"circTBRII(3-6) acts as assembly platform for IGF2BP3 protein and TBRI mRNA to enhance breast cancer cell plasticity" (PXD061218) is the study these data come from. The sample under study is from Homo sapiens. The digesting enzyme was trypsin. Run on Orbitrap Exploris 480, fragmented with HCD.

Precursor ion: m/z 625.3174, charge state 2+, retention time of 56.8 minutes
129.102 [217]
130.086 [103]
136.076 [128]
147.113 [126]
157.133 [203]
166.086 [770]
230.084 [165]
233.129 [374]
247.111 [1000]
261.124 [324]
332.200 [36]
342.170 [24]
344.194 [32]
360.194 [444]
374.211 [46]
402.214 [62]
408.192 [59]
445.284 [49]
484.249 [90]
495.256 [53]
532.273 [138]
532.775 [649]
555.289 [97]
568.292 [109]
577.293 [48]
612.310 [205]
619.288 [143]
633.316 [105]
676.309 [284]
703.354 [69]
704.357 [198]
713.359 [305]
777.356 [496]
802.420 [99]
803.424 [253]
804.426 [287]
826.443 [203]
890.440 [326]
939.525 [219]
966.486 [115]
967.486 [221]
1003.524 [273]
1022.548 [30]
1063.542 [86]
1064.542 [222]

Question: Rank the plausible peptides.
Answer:
- VM(ox)IITGPNM(ox)GGK | very strong, 99%

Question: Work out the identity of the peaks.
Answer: 147.113 y1 | 408.192 y4 | 619.288 y6 | 676.309 y7 | 777.356 y8 | 890.440 y9 | 1003.524 y10 | 247.111 b2 | 360.194 b3 | 129.102 y1-18 | 130.086 y1-17 | 344.194 y4-64 | 555.289 y6-64 | 612.310 y7-64 | 713.359 y8-64 | 826.443 y9-64 | 939.525 y10-64 | 332.200 a3 | 374.211 int. M(ox)II